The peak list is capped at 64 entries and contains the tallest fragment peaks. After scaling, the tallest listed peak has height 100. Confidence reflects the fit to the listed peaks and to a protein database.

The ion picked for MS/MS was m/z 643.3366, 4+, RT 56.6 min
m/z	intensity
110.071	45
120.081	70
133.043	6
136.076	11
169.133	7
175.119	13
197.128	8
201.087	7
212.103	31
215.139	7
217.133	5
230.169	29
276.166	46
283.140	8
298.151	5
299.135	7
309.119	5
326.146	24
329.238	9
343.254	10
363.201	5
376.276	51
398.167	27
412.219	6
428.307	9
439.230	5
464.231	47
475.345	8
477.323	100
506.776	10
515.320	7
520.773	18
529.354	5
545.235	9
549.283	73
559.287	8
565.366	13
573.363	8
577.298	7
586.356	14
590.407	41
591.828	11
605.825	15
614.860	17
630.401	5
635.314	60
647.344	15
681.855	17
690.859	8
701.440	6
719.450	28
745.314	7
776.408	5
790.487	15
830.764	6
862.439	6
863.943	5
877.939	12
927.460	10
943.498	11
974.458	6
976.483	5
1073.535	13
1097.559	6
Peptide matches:
1. [TMT6plex]-VVHC[Carbamidomethyl]SDLGLTSVPNNIPFDTR, 0.99
PTMs: a TMT 6/10/11-plex tag on the N-terminus and carbamidomethylation on C4
Elemental formula: C109[13C]4H181N30[15N]O35S
Monoisotopic mass: 2569.3162 Da
Intensity explained: 54%
Measured neutral mass: 2569.317 Da
Order not shown by the fragments: S5-D6, T10-V12, N15-I16, P17-D19
Peak assignments: 549.283 b8++, 120.081 Imm-F, 635.314 y5, 464.231 b6++, 276.166 y2, 110.071 Imm-H, 212.103 int PN, 230.169 tag ion, 326.146 int PNN, 520.773 b7++, 647.344 b10-H2O++, 605.825 b9++, 175.119 y1, 1073.535 y9, 565.366 b3, 927.460 b6, 428.307 b2, 329.238 b1, 197.128 int VP, 690.859 b11-H2O++, 169.133 int VP-CO, 215.139 int LT, 1097.559 b8, 133.043 Imm-C(cam), 862.439 y7, 363.201 b4++, 976.483 y8, 439.230 int PNNI

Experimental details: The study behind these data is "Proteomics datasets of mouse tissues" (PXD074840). Organism(s): Mus musculus. Experimental condition: strain: C57BL/6N; sex: male and female mixed in TMT set. Digestion protease: trypsin. Fragmentation by HCD; spectra measured on Orbitrap Exploris 240.